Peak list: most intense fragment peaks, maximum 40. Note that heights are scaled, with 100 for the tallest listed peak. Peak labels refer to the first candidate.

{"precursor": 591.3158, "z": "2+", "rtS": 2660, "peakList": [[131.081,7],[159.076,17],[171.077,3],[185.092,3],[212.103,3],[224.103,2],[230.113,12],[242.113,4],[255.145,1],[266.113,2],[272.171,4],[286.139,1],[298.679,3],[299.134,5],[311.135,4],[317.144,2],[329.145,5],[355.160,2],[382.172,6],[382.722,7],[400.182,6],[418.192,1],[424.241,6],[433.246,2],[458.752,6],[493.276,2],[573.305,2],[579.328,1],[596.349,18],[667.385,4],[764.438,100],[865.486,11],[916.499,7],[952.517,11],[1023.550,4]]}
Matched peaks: a2 131.08 | b2 159.08 | b3-H2O 212.10 | b3 230.11 | y2-NH3 255.15 | y2 272.17 | int. STP 286.14 | b4-H2O 299.13 | b4 317.14 | y7++ 382.72 | b5-H2O 400.18 | b5 418.19 | y8-H2O++ 424.24 | y8++ 433.25 | int. PAPNL 493.28 | y5-NH3 579.33 | y5 596.35 | y6 667.39 | y7 764.44 | y8 865.49 | y9 952.52 | y10 1023.55
Top candidate: SAASTPAPNLPR
Certainty: 0.99
Modifications: none
Monoisotopic mass: 1180.6200 Da
Precursor error: -2.5 ppm
Intensity explained: 82%
Backbone bonds with an ion: 7 of 11
From protein: Multivesicular body subunit 12B (MVB12B, Q9H7P6)
Protein positions: 210-221
Taxon: Homo sapiens
Residues the ladder does not order: S1-A2, P8-L10, P11-R12

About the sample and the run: Species: Homo sapiens. The peptide ions were fragmented by HCD.